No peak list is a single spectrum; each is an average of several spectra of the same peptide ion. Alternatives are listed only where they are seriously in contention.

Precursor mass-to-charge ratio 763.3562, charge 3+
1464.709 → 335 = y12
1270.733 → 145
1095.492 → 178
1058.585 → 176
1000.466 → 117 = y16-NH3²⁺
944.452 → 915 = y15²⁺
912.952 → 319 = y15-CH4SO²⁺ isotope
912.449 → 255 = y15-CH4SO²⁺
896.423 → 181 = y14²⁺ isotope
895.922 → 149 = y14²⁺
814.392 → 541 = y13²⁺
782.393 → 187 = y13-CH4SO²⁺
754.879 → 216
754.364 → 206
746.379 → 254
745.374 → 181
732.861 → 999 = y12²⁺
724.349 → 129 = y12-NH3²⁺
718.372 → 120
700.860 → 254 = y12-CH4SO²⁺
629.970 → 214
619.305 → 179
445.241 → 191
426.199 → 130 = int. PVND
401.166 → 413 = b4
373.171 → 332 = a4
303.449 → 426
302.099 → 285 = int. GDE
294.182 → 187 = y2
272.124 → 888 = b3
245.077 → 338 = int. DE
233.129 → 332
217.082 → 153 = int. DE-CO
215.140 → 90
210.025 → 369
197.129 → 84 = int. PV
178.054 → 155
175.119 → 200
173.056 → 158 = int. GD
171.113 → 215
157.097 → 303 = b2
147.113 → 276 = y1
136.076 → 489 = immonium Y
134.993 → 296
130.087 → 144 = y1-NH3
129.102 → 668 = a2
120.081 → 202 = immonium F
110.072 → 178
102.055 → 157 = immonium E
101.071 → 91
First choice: VGDEPYYPVNDNKNM(+15.99)ELFK
Est. probability: 90%
Calculated mass: 2287.0467 Da | Cleavages seen: 8 of 18 | From protein: UDP-galactopyranose mutase (glf, P37747) | Protein positions: 305-323 | Species: Escherichia coli

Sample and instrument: Material from Escherichia coli was analysed. The experiment used HCD for fragmentation.